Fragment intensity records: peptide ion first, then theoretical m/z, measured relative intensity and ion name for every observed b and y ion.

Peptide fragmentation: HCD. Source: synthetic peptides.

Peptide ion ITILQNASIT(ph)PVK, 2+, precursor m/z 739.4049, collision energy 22
147.11(170) <y1>
215.14(410) <b2>
328.22(380) <b3>
343.23(270) <y3>
441.31(450) <b4>
519.26(100) <y9 2+>
524.25(609) <y4>
569.37(320) <b5>
575.80(270) <y10 2+>
632.34(859) <y11 2+>
682.86(250) <y12 2+>
724.36(549) <y6>
754.45(230) <b7>
795.40(380) <y7>
841.48(90) <b8>
909.44(989) <y8>
954.56(140) <b9>
1037.50(450) <y9>
1150.59(999) <y10>
1263.67(350) <y11>

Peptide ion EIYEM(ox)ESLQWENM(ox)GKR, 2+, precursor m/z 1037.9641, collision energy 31
175.12(639) <y1>
243.13(709) <b2>
303.21(90) <y2>
360.24(360) <y3>
406.20(290) <b3>
507.27(220) <y4>
535.24(180) <b4>
621.31(470) <y5>
632.81(50) <y10 2+>
682.28(130) <b5>
750.36(589) <y6>
770.85(120) <y12 2+>
811.32(110) <b6>
835.37(110) <y13 2+>
898.35(110) <b7>
916.90(220) <y14 2+>
936.44(999) <y7>
1064.49(759) <y8>
1139.49(50) <b9>
1177.58(440) <y9>
1264.61(569) <y10>
1393.65(360) <y11>
1540.69(80) <y12>

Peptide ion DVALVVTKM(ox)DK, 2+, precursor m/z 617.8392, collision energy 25
147.11(80) <y1>
215.10(390) <b2>
262.14(40) <y2>
286.14(999) <b3>
369.20(10) <y6 2+>
399.22(679) <b4>
409.18(100) <y3>
418.73(100) <y7 2+>
475.27(360) <y8 2+>
498.29(350) <b5>
510.79(889) <y9 2+>
537.27(120) <y4>
560.33(180) <y10 2+>
597.36(90) <b6>
638.32(360) <y5>
698.41(40) <b7>
737.39(869) <y6>
836.45(739) <y7>
949.54(210) <y8>
973.54(10) <b9>
1020.58(200) <y9>
1088.57(60) <b10>

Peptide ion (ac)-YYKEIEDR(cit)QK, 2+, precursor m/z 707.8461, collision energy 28
147.11(180) <y1>
275.17(899) <y2>
369.14(160) <b2>
432.26(130) <y3>
523.78(430) <y8 2+>
605.31(589) <y9 2+>
626.28(639) <b4>
676.33(430) <y5>
739.37(300) <b5>
789.41(539) <y6>
868.41(130) <b6>
918.45(999) <y7>
983.44(330) <b7>
1046.55(360) <y8>

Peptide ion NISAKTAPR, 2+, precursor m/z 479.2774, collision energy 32
175.12(30) <y1>
228.13(210) <b2>
272.17(50) <y2>
286.68(60) <y5 2+>
315.17(50) <b3>
322.20(20) <y6 2+>
343.21(70) <y3>
365.71(310) <y7 2+>
422.26(100) <y8 2+>
444.26(250) <y4>
572.35(170) <y5>
643.39(210) <y6>
686.38(10) <b7>
730.42(999) <y7>
843.50(10) <y8>